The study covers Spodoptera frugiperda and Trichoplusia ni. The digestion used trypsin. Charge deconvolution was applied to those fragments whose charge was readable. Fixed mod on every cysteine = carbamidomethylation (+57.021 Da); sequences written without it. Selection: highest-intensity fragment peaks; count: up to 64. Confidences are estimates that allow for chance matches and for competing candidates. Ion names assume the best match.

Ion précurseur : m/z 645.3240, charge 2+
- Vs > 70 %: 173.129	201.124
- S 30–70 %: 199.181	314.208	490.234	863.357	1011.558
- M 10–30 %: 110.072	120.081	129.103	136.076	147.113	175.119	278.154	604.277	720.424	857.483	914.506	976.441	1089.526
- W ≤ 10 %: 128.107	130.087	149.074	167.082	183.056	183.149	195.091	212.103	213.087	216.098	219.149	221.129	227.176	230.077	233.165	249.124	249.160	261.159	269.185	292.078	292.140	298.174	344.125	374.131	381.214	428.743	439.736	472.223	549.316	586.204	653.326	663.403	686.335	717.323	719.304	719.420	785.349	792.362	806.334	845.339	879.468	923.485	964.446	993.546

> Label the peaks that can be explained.
147.113 = y1 +K; 278.154 = y2 +M; 490.234 = y4 +PD; 604.277 = y5 +N; 719.304 = y6 +D; 806.334 = y7 +S; 863.357 = y8 +G; 976.441 = y9 +I; 1089.526 = y10 +L; 201.124 = b2 +TV; 314.208 = b3 +L; 129.103 = y1-H2O; 130.087 = y1-NH3; 472.223 = y4-H2O; 845.339 = y8-H2O; 173.129 = a2; 199.181 = internal-LI-CO; 212.103 = internal-NP; 213.087 = internal-PD; 227.176 = internal-LI; 230.077 = internal-DN; 344.125 = internal-PDM; 374.131 = internal-GSDN

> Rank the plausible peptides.
TVLIGSDNPDMK [0.99]

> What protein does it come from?
Armadillo-like helical domain-containing protein 3 (LOC118276183, A0A2H1VNB8, Spodoptera frugiperda), residues 119 to 130.

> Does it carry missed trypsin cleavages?
The peptide contains none.

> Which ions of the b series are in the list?
b2 and b3.

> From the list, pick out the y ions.
y1, y2, y4, y5, y6, y7, y8, y9 and y10.